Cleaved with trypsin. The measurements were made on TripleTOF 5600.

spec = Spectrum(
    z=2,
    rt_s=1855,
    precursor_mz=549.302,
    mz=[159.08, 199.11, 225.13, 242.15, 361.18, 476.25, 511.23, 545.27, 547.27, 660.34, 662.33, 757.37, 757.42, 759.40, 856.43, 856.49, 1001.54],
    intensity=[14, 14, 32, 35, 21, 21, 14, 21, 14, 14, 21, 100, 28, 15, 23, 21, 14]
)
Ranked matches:
- LQVPALDGER	probable, 90%
Monoisotopic mass: 1096.5877 Da; Explained intensity: 48%; Backbone bonds with an ion: 4 of 9; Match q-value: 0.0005; Protein's organism: Escherichia coli; Residues the ladder does not order: L1-Q2, A5-D7, G8-R10
Ions assigned: y(7) (757.37), b(2) (242.15), b(2)-NH3 (225.13), y(3) (361.18), y(6) (660.34)